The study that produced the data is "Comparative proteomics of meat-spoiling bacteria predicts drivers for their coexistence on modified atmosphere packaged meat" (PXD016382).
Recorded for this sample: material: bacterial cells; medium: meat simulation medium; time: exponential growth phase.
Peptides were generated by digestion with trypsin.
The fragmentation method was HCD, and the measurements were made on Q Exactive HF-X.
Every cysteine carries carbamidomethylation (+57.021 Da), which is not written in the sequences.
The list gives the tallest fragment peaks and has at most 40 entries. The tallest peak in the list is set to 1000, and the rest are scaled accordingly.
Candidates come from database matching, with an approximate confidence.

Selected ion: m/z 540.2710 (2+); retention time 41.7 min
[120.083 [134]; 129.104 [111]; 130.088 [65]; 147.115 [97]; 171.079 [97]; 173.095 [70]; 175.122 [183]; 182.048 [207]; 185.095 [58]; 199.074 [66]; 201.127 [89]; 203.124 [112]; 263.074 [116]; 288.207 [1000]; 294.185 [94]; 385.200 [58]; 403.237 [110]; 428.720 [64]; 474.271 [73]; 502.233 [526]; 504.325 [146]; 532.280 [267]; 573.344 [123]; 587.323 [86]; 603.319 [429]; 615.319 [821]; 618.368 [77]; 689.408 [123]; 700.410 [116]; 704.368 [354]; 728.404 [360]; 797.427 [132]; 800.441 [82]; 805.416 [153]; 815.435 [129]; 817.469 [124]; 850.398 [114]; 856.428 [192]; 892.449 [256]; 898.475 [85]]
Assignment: DM[+15.9949]QANPLFK
Probability: 0.90
Next best: n/a
Theoretical neutral mass: 1078.5117 Da; Error: +14.5 ppm; Backbone bonds with an ion: 6 of 8; Organism: Brochothrix thermosphacta; Residues whose order the peaks leave open: D1-M2, P6-L7
Matched peaks:
- F immonium, 120.083
- y1-H2O, 129.104
- y1-NH3, 130.088
- y1, 147.115
- b2-CH4SO, 199.074
- b2, 263.074
- y2, 294.185
- y4, 504.325
- y5, 618.368
- y6, 689.408
- y7-NH3, 800.441
- y7, 817.469